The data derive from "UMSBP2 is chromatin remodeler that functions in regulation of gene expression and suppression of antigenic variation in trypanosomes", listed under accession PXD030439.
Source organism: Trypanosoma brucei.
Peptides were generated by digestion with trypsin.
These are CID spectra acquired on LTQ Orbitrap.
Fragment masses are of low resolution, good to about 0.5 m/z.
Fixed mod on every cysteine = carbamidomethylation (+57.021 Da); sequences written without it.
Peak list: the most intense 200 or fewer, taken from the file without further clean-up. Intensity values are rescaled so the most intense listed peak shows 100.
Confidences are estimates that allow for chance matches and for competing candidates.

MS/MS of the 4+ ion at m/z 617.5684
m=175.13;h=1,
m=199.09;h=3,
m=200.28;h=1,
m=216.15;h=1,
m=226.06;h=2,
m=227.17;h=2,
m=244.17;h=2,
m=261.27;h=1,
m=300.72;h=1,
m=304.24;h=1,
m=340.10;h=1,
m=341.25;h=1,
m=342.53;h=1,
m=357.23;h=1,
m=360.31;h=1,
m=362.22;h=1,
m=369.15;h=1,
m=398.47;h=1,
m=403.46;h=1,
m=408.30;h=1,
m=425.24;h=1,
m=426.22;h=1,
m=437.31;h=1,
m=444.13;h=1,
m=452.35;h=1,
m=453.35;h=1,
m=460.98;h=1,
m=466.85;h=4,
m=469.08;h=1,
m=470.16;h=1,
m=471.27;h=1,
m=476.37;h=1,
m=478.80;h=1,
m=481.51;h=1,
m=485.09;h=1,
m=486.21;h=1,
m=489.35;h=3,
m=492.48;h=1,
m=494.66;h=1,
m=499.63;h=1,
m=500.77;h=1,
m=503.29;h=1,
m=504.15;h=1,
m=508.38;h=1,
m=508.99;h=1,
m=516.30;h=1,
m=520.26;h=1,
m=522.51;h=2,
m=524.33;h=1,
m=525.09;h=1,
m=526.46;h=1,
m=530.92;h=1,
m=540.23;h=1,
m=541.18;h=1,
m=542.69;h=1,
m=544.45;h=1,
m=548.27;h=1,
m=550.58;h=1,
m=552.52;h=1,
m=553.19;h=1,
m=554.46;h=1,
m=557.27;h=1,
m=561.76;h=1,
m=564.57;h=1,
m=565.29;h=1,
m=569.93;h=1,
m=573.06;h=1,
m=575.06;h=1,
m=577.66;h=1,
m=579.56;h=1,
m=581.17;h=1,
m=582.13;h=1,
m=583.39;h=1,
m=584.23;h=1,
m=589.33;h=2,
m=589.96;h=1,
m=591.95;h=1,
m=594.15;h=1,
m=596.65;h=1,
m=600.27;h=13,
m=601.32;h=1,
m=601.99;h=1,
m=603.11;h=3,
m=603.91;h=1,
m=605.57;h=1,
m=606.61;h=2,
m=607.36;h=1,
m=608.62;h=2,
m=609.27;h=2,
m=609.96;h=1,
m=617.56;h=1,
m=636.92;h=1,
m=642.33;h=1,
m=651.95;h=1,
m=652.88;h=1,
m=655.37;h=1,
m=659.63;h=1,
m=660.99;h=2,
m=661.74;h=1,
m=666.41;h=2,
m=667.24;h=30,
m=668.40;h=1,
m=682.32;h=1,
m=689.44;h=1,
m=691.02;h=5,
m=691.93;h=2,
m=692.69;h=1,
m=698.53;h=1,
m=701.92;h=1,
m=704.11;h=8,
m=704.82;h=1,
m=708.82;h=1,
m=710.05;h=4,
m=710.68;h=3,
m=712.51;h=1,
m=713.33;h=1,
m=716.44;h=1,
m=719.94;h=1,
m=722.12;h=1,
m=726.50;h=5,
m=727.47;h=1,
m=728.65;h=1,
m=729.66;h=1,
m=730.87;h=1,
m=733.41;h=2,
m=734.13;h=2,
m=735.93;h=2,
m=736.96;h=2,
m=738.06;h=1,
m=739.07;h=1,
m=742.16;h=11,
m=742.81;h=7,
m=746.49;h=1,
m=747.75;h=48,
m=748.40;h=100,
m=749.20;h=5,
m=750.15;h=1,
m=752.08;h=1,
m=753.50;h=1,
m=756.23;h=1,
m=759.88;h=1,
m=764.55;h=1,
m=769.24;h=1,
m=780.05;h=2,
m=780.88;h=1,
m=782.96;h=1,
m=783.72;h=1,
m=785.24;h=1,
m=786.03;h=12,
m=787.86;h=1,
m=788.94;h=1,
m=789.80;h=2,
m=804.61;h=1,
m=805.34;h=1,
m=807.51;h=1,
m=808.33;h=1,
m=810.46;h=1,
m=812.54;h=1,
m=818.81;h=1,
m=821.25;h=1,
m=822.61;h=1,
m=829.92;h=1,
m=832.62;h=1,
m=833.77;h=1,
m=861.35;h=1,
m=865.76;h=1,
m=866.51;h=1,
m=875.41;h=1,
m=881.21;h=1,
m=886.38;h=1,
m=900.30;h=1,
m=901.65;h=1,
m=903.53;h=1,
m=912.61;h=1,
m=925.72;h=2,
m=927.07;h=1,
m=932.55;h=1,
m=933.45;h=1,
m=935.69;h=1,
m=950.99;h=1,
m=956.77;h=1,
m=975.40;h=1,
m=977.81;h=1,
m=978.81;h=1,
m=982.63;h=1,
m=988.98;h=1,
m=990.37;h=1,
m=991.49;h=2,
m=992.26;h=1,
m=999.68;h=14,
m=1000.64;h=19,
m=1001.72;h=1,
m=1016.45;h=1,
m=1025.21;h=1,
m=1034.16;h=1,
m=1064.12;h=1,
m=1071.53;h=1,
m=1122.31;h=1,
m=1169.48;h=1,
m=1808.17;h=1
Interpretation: unidentified
Observed mass: 2466.244 Da